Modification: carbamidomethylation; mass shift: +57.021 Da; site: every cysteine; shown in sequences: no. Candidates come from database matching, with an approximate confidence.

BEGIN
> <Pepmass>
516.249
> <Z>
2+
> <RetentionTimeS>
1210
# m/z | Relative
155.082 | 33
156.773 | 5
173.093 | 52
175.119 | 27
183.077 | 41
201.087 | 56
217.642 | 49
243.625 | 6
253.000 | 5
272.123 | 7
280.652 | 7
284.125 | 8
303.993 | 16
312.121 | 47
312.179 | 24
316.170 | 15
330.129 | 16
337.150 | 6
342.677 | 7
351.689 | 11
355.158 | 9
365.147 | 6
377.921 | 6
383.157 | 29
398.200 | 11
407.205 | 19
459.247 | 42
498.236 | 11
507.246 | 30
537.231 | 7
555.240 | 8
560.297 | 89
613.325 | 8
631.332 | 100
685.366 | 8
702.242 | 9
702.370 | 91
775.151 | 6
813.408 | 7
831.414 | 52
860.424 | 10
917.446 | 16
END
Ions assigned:
- y1, 175.119
- y2, 312.179
- y3, 459.247
- y4, 560.297
- y4++, 280.652
- y5, 631.332
- y5++, 316.170
- y6, 702.370
- y6++, 351.689
- y7, 831.414
- b2, 201.087
- b3, 330.129
- y5-H2O, 613.325
- y7-H2O, 813.408
- y7-H2O++, 407.205
- b2-H2O, 183.077
- b3-H2O, 312.121
- b4-H2O, 383.157
- b6-H2O, 555.240
- a2, 173.093
- p-H2O++, 507.246
- internal-AEA, 272.123
Top hit: EAEAATFHR (prob. 0.99)
Molecular formula: C44H66N14O15; Monoisotopic mass: 1030.4832 Da; Bonds covered: 7 of 8; Species: Danio rerio; Neutral mass: 1030.483 Da; Residues whose order the peaks leave open: E1-A2

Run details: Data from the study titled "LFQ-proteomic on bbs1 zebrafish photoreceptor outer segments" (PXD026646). Sample: Danio rerio. The enzyme used for digestion was trypsin. The instrument in this experiment was Q Exactive HF; ions were fragmented by HCD.